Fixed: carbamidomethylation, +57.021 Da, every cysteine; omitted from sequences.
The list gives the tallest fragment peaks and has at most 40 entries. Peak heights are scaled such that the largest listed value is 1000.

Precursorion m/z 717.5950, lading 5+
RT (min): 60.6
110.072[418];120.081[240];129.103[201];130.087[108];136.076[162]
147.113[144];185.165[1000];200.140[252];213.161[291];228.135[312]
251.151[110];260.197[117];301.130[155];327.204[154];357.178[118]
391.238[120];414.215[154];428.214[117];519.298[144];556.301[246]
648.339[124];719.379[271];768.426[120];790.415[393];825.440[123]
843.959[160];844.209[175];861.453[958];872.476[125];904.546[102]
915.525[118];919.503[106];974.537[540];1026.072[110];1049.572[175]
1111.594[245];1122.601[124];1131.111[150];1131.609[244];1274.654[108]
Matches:
* VLNLEALKQKRFPPATENFLYHLAAAEQMLK: probable, 90%
Bonds covered: 13 of 30; Order not fixed by the main ion series: V1-L2, L4-L20
Assignments: 147.113 is y1; 260.197 is y2; 391.238 is y3; 519.298 is y4; 648.339 is y5; 719.379 is y6; 790.415 is y7; 861.453 is y8; 974.537 is y9; 1111.594 is y10; 556.301 is y10++; 1274.654 is y11; 213.161 is b2; 327.204 is b3; 129.103 is y1-H2O; 130.087 is y1-NH3; 185.165 is a2; 200.140 is int(LN-CO); 228.135 is int(LN); 251.151 is int(HL); 301.130 is int(YH); 357.178 is int(NLE); 414.215 is int(LYH); 428.214 is int(NLEA); 110.072 is imm. H; 120.081 is imm. F; 136.076 is imm. Y

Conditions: Biological source: Homo sapiens. Protein digestion was performed with trypsin. Acquired with HCD fragmentation.